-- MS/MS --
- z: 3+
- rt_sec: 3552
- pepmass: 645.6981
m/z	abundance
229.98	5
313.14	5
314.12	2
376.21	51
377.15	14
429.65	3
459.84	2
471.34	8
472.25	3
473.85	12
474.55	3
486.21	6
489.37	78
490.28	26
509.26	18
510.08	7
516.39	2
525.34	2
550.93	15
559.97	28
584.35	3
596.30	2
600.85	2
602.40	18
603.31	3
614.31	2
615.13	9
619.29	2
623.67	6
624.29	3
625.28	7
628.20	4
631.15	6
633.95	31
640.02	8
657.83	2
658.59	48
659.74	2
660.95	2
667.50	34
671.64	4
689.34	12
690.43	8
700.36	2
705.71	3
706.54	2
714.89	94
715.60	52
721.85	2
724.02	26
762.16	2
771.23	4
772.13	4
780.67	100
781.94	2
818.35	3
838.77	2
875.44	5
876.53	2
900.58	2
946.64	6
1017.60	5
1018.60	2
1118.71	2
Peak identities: 376.21 -> y1; 489.37 -> y2; 602.40 -> y3; 689.34 -> y4; 762.16 -> b6; 875.44 -> b7; 946.64 -> b8; 473.85 -> b8^2; 1017.60 -> b9; 509.26 -> b9^2; 1118.71 -> b10; 559.97 -> b10^2; 667.50 -> b12^2; 780.67 -> b14^2; 584.35 -> y3-18; 550.93 -> b10-18^2; 615.13 -> b11-18^2; 658.59 -> b12-18^2; 714.89 -> b13-18^2 or y12-18^2; 724.02 -> y12^2 or b13^2; 377.15 -> y1+i; 490.28 -> y2+i; 603.31 -> y3+i; 876.53 -> b7+i; 1018.60 -> b9+i
Proposed sequence: [+229.1629]-GDSGDTLAATQSLLK[+229.1629]
Confidence in the match: secure, 99%
Chemical formula: C77[13C]8H145N19[15N]2O29 | Calculated monoisotopic mass: 1934.0726 Da | Precursor mass error: -0.1 ppm | Backbone bonds with an ion: 9 of 14 | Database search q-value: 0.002 | Observed mass: 1934.072 Da | Order taken from the database: G1-T6

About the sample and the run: Species listed for the study: Homo sapiens and Mus musculus. Recorded for this sample: material: sorted blood reticulocytes; method: TMT multiplexed, SPS-MS3 with FAIMS; fraction: BPRP fraction 05. The sample was digested using trypsin. Which fragmentation method? CID. Fragment m/z values are accurate only to about 0.5.